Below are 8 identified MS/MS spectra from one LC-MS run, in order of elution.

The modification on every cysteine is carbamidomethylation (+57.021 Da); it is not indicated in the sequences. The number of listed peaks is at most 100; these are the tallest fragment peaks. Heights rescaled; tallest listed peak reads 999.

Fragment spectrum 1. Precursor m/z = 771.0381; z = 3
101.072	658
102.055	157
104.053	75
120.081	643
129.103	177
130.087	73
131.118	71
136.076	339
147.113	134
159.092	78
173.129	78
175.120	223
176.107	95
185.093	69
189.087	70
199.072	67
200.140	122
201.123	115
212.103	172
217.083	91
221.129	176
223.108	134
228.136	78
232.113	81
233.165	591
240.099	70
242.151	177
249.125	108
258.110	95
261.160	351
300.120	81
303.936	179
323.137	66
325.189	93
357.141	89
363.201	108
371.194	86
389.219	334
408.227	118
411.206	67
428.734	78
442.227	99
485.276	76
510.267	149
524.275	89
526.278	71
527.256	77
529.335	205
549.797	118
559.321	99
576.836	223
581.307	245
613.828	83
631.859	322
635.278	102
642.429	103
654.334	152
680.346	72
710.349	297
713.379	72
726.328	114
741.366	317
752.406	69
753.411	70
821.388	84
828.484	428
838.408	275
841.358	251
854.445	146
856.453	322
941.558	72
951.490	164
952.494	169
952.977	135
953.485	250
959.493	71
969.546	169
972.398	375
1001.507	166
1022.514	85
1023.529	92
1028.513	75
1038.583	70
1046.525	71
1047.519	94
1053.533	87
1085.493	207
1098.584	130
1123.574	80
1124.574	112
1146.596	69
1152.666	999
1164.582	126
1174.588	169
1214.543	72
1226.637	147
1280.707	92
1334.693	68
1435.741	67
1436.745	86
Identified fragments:
y1 +K 147.113
y4 +TFE 524.275
y6 +SD 726.328
y7 +D 841.358
y8 +M 972.398
y9 +I 1085.493
b5 559.321
b8 +PAE 856.453
b8^2 428.734
b9 +L 969.546
b9^2 485.276
b10 +E 1098.584
b10^2 549.797
b11 +Q 1226.637
b11^2 613.828
y1-H2O 129.103
y1-NH3 130.087
b2-H2O 185.093
b9-NH3 952.494
int. LEQ 371.194
imm Q 101.072
imm E 102.055
imm M 104.053
imm F 120.081
Plausible peptides:
1. TTTRVPAELEQIMDSDTFEK [high]
Probable co-eluting peptide: ESPYDHQSLQTALQEAFTSR, charge 3, m/z 770.04; its peaks: y1 175.120, b2 217.083, y3 363.201, y4 510.267, y5 581.307, y6 710.349, y7 838.408, y8 951.490, y10 1123.574

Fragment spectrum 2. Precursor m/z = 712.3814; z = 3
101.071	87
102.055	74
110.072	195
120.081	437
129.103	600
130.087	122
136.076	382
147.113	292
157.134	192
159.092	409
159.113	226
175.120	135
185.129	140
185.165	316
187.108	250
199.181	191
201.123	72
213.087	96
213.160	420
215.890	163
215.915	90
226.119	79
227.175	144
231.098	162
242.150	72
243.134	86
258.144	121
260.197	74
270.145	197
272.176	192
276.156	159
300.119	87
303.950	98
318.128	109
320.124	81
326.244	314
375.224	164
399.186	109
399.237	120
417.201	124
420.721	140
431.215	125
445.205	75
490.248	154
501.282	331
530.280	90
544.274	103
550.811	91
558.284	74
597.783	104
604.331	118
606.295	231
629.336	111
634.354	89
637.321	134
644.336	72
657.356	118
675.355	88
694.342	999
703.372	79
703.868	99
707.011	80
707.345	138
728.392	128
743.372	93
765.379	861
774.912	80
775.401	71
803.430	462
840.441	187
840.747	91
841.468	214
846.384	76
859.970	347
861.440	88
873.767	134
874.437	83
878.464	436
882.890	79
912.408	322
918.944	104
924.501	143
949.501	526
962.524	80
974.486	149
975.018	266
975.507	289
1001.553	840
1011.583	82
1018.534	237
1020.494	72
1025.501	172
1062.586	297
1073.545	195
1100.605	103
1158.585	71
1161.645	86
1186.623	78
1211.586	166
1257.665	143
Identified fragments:
y1 +K 147.113
y2 +E 276.156
y3 +V 375.224
y4 +D 490.248
y5 +F 637.321
y6 +G 694.342
y7 +A 765.379
y8 +L 878.464
y9 +A 949.501
y10 +L 1062.586
y11 +V 1161.645
y15^2 774.912
y16^2 +G 803.430
y17^2 +L 859.970
y18^2 +E 924.501
y19^2 +T 975.018
y20^2 +S 1018.534
b2 +VS 187.108
b4 +TE 417.201
b5 +L 530.280
b9 846.384
b10 +K 974.486
b11 +V 1073.545
b12 +L 1186.623
b13 +A 1257.665
b13^2 629.336
y1-H2O 129.103
y1-NH3 130.087
y2-H2O 258.144
y8-NH3 861.440
b3-H2O 270.145
b4-H2O 399.186
a2 159.113
int. LA-CO 157.134
int. LA 185.129
int. VL-CO 185.165
int. TE-H2O 213.087
int. VL 213.160
int. TE 231.098
int. LAG 242.150
int. EL 243.134
int. STE-H2O 300.119
int. STE 318.128
int. GFD 320.124
int. STEL 431.215
imm E 102.055
imm F 120.081
Plausible peptides:
1. VSTELGSGDKVLALAGFDVEK [very high]

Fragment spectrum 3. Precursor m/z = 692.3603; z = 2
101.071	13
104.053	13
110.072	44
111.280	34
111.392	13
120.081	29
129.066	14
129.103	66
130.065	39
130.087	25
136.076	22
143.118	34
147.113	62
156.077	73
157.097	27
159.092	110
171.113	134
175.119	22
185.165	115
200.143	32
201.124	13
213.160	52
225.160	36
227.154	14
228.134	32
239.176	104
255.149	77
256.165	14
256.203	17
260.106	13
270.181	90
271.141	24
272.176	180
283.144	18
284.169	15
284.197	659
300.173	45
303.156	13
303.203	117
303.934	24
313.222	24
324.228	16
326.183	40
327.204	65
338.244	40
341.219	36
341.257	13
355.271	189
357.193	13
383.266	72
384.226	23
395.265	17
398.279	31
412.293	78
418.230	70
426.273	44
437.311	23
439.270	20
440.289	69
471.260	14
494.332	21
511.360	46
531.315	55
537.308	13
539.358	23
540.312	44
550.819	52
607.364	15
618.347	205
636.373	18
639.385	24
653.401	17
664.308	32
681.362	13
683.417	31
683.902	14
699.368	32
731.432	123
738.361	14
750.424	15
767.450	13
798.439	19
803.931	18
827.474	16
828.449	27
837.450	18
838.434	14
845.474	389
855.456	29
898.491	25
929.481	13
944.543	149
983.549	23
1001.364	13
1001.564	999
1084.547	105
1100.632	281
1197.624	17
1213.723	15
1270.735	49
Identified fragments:
y1 +H 156.077
y3 +GL 326.183
y4 +L 439.270
y5 +T 540.312
y6 +V 639.385
y7 +Q 767.450
y7^2 384.226
y8 +M 898.491
y10 +GE 1084.547
y11 +L 1197.624
b2 +WL 300.173
b3 +G 357.193
y7-NH3 750.424
a2 272.176
imm Q 101.071
imm M 104.053
imm H 110.072
imm W 159.092
Plausible peptides:
1. WLGEMQVTLGLH [high]
Probable co-eluting peptide: LGLVGVNLSLDGVK, charge 2, m/z 692.41; its peaks: y1 147.113, b2 171.113, b3 284.197, y3 303.203, b4 383.266, y4 418.230, b5 440.289, y5 531.315, b6 539.358, y6 618.347, b7 653.401, y7 731.432, y8 845.474, y9 944.543, y10 1001.564, y11 1100.632, y12 1213.723, y13 1270.735

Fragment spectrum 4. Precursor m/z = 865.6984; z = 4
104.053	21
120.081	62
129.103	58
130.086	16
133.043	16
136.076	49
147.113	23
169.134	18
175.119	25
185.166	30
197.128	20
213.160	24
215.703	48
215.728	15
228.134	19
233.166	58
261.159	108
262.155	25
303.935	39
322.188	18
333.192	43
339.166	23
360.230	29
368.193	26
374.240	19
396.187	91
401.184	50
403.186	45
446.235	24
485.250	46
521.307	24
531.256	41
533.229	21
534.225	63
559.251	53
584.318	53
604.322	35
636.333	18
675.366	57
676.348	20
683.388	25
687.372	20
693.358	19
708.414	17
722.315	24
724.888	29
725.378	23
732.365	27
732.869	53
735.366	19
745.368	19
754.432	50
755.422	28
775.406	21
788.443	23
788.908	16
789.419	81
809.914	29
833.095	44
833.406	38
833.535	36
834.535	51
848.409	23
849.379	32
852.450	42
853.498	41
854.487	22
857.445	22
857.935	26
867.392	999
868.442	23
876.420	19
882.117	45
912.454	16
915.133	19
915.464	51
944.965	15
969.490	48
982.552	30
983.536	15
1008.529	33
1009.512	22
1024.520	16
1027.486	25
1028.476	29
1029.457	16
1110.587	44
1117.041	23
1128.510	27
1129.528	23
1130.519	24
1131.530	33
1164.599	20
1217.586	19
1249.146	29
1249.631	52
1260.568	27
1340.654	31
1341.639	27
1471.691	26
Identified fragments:
y1 +K 147.113
y2 +N 261.159
y3 +I 374.240
y4 +F 521.307
y8 1027.486
y9 +T 1128.510
y23^3 876.420
b7 833.535
b14^2 789.419
y1-H2O 129.103
y1-NH3 130.086
y15-H2O^2 868.442
imm M 104.053
imm F 120.081
imm C(cam) 133.043
Plausible peptides:
1. LKDHLLIPVSNSEMEKVDGLLTCCSVFINK [high]
Probable co-eluting peptide: LFMDDQEVAVVYFR, charge 2, m/z 866.43; its peaks: y1 175.119, y2 322.188, y3 485.250, y4 584.318, y5 683.388, y7 853.498, y9 1110.587, y11 1340.654, y12 1471.691

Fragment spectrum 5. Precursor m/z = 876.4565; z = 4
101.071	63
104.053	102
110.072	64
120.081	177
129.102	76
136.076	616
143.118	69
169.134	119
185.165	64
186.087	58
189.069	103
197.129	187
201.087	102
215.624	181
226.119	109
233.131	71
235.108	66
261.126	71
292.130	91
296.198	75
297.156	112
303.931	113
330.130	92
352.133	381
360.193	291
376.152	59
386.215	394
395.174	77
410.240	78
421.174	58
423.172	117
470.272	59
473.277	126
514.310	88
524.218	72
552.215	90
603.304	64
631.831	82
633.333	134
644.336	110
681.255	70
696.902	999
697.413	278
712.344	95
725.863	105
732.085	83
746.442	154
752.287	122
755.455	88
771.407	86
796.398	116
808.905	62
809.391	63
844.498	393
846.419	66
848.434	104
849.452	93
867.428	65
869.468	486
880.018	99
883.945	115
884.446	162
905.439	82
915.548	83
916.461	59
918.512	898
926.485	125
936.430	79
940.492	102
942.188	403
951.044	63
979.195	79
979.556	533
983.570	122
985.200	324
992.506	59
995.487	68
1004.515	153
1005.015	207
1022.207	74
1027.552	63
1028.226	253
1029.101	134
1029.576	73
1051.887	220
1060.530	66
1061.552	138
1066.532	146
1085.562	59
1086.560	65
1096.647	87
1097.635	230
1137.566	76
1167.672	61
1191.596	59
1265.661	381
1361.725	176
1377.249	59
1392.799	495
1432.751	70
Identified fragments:
y7 712.344
y9 +TI 926.485
y12 +PEI 1265.661
y12^2 633.333
y14^2 +YL 771.407
y16^2 +PV 869.468
b2 +M(ox)L 261.126
b3 +V 360.193
b9 1060.530
b11^2 +LN 644.336
b12^2 +Y 725.863
y13-NH3 1361.725
b2-CH4SO 197.129
b3-CH4SO 296.198
a2 233.131
imm Q 101.071
imm M 104.053
imm H 110.072
imm Y 136.076
Plausible peptides:
1. M(ox)LVQDKTEVLNYTTIPVYLPEITIGAHQGSR [high]

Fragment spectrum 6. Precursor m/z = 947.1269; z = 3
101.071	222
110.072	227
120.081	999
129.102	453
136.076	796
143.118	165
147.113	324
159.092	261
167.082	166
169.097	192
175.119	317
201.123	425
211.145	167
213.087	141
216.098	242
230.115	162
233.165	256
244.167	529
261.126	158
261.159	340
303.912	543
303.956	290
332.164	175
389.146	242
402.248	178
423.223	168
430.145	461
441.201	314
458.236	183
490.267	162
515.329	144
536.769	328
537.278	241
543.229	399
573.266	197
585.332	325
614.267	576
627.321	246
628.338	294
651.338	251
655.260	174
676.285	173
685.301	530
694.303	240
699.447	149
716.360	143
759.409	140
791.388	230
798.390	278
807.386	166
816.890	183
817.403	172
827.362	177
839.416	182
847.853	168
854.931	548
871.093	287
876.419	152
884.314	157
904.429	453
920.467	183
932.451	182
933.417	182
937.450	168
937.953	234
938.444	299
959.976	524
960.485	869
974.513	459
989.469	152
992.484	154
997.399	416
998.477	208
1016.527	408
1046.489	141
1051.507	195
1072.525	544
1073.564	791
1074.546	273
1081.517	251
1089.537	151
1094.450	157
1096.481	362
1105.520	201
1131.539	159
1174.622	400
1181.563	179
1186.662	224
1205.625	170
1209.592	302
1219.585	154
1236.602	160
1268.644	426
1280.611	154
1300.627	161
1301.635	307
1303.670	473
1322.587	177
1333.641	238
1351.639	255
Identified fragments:
y1 +K 147.113
y4 +QSQ 490.267
y5 +H 627.321
y8 +SFL 974.513
y9 +V 1073.564
y10 +I 1186.662
y13^2 +PYA 759.409
y23^3 871.093
b15^2 827.362
b17^2 +IV 933.417
y1-H2O 129.102
a2 201.123
imm Q 101.071
imm H 110.072
imm F 120.081
imm Y 136.076
Plausible peptides:
1. DLPAMDKDSFSDPYAIVSFLHQSQK [high]

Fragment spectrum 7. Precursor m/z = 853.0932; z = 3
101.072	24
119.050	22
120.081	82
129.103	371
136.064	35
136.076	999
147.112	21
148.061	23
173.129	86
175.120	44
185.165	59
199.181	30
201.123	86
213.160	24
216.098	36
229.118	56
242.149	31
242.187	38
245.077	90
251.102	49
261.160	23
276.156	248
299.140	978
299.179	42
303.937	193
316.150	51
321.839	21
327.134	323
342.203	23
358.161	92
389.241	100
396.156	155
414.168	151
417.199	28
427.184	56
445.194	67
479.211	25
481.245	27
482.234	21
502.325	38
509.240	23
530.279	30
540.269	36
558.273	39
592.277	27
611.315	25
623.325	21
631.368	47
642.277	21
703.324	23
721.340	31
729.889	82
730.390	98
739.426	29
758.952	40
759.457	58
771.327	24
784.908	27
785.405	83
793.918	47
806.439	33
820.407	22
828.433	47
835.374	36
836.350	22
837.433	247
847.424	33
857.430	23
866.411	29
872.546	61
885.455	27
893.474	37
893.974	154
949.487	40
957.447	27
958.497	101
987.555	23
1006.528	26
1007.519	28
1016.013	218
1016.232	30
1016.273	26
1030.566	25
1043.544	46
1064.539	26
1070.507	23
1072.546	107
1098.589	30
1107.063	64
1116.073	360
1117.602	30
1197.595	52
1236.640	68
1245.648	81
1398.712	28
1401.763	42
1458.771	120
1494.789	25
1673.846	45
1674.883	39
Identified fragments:
y1 +E 148.061
y2 +K 276.156
y3 +L 389.241
y4 +L 502.325
y5 +E 631.368
y6 +K 759.457
y7 +L 872.546
y10 +EED 1245.648
y10^2 623.325
y12 +GV 1401.763
y13 +G 1458.771
y13^2 729.889
y14^2 +Q 793.918
y15 +S 1673.846
y15^2 837.433
y16^2 +L 893.974
y17^2 +E 958.497
y18^2 +D 1016.013
y19^2 +L 1072.546
y20^2 +S 1116.073
y21^2 +Y 1197.595
b2 +YY 327.134
b3 +S 414.168
b5 +LD 642.277
b6 +E 771.327
y9-H2O 1098.589
y14-H2O^2 784.908
y14-NH3^2 785.405
y15-H2O^2 828.433
y16-NH3^2 885.455
y17-H2O^2 949.487
y20-H2O^2 1107.063
b3-H2O 396.156
b4-H2O 509.240
a2 299.140
precursor-NH3^3 847.424
int. SL-CO 173.129
int. SL 201.123
int. SQ 216.098
int. LK 242.187
int. DE 245.077
int. YS 251.102
int. SLD 316.150
int. LDE 358.161
int. SLDE 445.194
int. YSLD 479.211
imm Q 101.072
imm Y 136.076
y13^2 iso1 730.390
Plausible peptides:
1. YYSLDELSQGGVEEDLKELLKE [very high]
Probable co-eluting peptide: DLLQTELSGFLDVQK, charge 2, m/z 853.46; its peaks: y1 147.112, b2 229.118, b3 342.203, y7 806.439, y8 893.474, y11 1236.640

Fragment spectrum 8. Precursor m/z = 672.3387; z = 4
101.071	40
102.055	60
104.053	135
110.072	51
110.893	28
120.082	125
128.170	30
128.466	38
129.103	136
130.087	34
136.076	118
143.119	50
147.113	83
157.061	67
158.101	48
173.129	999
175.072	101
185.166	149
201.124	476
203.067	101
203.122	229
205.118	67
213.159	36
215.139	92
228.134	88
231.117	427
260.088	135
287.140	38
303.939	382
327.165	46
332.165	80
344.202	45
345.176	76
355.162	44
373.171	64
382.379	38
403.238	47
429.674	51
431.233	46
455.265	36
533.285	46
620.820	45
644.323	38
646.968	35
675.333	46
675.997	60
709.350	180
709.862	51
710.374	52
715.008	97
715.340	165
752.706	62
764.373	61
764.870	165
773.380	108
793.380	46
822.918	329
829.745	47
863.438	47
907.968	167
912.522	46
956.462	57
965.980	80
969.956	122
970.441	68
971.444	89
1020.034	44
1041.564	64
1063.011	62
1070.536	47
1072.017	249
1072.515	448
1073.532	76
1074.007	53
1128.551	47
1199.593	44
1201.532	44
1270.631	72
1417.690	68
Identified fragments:
y2 +SV 205.118
y4 +HL 455.265
y4^2 228.134
y8 912.522
y9 +E 1041.564
y16^2 965.980
y16^3 644.323
y18^2 +PD 1072.017
y18^3 715.008
y19^2 +I 1128.551
y19^3 752.706
b2 +TV 201.124
b3 +M 332.165
b4 +V 431.233
y18-H2O^2 1063.011
a2 173.129
a4 403.238
int. MVI 344.202
imm E 102.055
imm M 104.053
imm H 110.072
y18^3 iso1 715.340
y18^2 iso1 1072.515
Plausible peptides:
1. TVMVIPDDRMNEIMETLKDHLSV [high]

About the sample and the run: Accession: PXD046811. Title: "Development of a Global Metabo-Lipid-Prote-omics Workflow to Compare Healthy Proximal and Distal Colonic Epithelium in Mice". The origin of the sample is Mus musculus. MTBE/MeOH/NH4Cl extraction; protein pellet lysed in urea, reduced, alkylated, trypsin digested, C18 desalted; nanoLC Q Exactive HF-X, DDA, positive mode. Recorded for this sample: genotype: wild type; health: healthy. The digestion used trypsin. Spectra were acquired by HCD fragmentation; the instrument was Q Exactive HF-X.